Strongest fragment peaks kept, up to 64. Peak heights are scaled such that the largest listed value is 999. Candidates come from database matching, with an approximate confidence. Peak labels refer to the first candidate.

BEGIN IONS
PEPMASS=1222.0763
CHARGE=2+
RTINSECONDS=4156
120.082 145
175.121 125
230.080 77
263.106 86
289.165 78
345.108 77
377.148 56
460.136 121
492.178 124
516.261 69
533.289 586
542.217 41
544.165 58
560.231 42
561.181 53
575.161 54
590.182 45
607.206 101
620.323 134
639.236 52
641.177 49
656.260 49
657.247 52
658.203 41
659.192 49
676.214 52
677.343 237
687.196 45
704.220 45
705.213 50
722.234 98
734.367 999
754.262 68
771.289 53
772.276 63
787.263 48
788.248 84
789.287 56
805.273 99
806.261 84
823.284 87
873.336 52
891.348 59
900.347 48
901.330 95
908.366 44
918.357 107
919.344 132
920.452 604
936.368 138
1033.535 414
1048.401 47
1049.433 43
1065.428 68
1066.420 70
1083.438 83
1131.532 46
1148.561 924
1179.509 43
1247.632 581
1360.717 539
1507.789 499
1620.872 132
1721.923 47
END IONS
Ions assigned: Imm-F (120.082), y1 (175.121), int(DN) (230.080), b2 (263.106), y2 (289.165), int(DND) (345.108), b3 (377.148), int(DNDD) (460.136), b4 (492.178), y4-NH3 (516.261), y4 (533.289), b5-NH3 (590.182), b5 (607.206), y5 (620.323), y6 (677.343), b6-H2O (704.220), b6-NH3 (705.213), b6 (722.234), y7 (734.367), b7-H2O (805.273), b7-NH3 (806.261), b7 (823.284), b8-H2O (918.357), b8-NH3 (919.344), y8 (920.452), b8 (936.368), y9 (1033.535), b9-H2O (1065.428), b9-NH3 (1066.420), b9 (1083.438), y10-NH3 (1131.532), y10 (1148.561), y11 (1247.632), y12 (1360.717), y13 (1507.789), y14 (1620.872), y15 (1721.923)
Assignment: FDNDDDTLFLVDLWGGSPFNR
Estimated probability: 0.99
Other possibilities: none in contention
Mods: none; Elemental formula: C111H155N27O36; Monoisotopic mass: 2442.1128 Da; Precursor mass error: +10.3 ppm; Intensity explained: 85%; Neutral mass: 2442.138 Da; Residues whose order the peaks leave open: F1-D2, P18-F19

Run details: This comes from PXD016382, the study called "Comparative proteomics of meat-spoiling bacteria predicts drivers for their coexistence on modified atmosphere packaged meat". Experimental condition: material: bacterial cells; medium: meat simulation medium; time: exponential growth phase. Proteins were subjected to digestion with trypsin. The instrument in this experiment was Q Exactive HF-X; ions were fragmented by HCD.